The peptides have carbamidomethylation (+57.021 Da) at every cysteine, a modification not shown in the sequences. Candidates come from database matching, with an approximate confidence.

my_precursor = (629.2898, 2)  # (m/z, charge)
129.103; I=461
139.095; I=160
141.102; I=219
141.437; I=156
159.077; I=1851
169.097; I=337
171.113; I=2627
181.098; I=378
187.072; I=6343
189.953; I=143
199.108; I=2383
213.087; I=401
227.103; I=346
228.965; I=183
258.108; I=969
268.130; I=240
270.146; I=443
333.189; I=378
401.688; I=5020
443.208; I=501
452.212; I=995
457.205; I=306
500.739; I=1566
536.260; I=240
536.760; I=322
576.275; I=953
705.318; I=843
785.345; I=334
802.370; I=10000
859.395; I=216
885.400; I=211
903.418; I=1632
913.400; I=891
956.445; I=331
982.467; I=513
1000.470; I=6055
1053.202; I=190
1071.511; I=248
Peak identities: 333.189 [y3], 576.275 [y5], 705.318 [y6], 802.370 [y7], 401.688 [y7²⁺], 903.418 [y8], 452.212 [y8²⁺], 1000.470 [y9], 500.739 [y9²⁺], 1071.511 [y10], 536.260 [y10²⁺], 187.072 [b2], 258.108 [b3], 785.345 [y7-NH3], 885.400 [y8-H2O], 443.208 [y8-H2O²⁺], 982.467 [y9-H2O], 159.077 [a2], 141.102 [AP-CO internal], 169.097 [AP internal], 171.113 [PT-CO internal], 181.098 [PT-H2O internal], 199.108 [PT internal], 227.103 [PE internal], 270.146 [APT internal], 536.760 [y10²⁺ isotope]
Peptide call: DAAPTPENERSA
Est. probability: 99%
Modified residues: none
Theoretical neutral mass: 1256.5633 Da
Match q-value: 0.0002
From protein: SWI/SNF complex subunit SMARCC2 (LOC113499562, A0A7E5W5W6)
Organism: Trichoplusia ni
Stretches of unproven order: D1-A2, N8-E9, R10-A12

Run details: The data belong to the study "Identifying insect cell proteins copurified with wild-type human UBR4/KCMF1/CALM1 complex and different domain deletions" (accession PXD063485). The origin of the sample is Trichoplusia ni. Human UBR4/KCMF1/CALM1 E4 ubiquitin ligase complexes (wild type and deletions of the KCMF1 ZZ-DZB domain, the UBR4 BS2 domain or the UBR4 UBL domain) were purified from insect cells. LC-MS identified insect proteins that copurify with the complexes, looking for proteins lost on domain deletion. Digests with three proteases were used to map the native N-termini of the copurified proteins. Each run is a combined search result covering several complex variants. Conditions of this sample: strain: High Five cells; material: purified recombinant human UBR4/KCMF1/CALM1 complex with copurified insect proteins; extract: HisTrap affinity and size-exclusion purification. Proteolysis was carried out with Asp-N. The mass spectrometer used was Orbitrap Exploris 480, with HCD as the fragmentation method.